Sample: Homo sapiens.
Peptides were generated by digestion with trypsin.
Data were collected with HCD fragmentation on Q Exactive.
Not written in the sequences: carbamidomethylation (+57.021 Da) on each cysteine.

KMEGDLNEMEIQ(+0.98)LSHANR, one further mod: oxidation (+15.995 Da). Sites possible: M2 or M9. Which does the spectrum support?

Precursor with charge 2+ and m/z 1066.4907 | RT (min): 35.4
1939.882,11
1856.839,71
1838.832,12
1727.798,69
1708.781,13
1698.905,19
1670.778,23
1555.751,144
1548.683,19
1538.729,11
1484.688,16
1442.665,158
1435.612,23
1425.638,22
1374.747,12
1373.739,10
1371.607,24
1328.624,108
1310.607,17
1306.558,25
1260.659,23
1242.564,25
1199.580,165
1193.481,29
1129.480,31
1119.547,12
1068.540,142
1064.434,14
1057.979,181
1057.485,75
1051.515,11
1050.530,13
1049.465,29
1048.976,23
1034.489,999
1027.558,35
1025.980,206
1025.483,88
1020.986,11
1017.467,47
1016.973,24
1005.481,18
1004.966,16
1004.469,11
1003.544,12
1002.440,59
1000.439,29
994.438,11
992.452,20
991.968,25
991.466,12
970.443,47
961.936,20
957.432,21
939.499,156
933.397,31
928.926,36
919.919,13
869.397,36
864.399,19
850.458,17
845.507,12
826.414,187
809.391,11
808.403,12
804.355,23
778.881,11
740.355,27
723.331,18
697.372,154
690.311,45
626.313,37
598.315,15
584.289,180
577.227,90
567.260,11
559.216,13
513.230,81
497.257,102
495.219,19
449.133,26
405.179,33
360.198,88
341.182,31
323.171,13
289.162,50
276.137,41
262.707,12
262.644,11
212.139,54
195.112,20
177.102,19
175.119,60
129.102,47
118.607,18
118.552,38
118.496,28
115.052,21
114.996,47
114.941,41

The peptide is KM(+15.99)EGDLNEMEIQ(+0.98)LSHANR, with the modification on M2. A modification at M2 accounts for y10+ at 1199.580, y12+ at 1442.665 and y13+ at 1555.751, whereas one at M9 does not.

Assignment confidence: 99%
Peaks accounted for: y1+ = 175.119, b2-CH4SO+ = 212.139, b2+ = 276.137, y2+ = 289.162, b3-CH4SO+ = 341.182, y3+ = 360.198, b3+ = 405.179, internal-M(+15.99)EGD = 449.133, y4+ = 497.257, b5-CH4SO+ = 513.230, b5-H2O+ = 559.216, y5-NH3+ = 567.260, b5+ = 577.227, y5+ = 584.289, b6-CH4SO+ = 626.313, b6+ = 690.311, y6+ = 697.372, b7-CH4SO+ = 740.355, b7+ = 804.355, y7-H2O+ = 808.403, y7-NH3+ = 809.391, y7+ = 826.414, y15++ = 864.399, b8-CH4SO+ = 869.397, y16-H2O++ = 919.919, y16++ = 928.926, b8+ = 933.397, y8+ = 939.499, y17-CH4SO++ = 970.443, b9-CH4SO+ = 1000.439, y17++ = 1002.440, prec-CH4SO++ = 1034.489, y9-H2O+ = 1050.530, y9-NH3+ = 1051.515, prec-H2O++ = 1057.485, prec-NH3++ = 1057.979, b9+ = 1064.434, y9+ = 1068.540, b10-CH4SO+ = 1129.480, b10+ = 1193.481, y10+ = 1199.580, b11-CH4SO+ = 1242.564, b11+ = 1306.558, y11-H2O+ = 1310.607, y11+ = 1328.624, b12-CH4SO+ = 1371.607, y12-NH3+ = 1425.638, b12+ = 1435.612, y12+ = 1442.665, b13-CH4SO+ = 1484.688, y13-NH3+ = 1538.729, b13+ = 1548.683, y13+ = 1555.751, y14+ = 1670.778, b15-CH4SO+ = 1708.781, y15+ = 1727.798, y16-H2O+ = 1838.832, y16+ = 1856.839, y17-CH4SO+ = 1939.882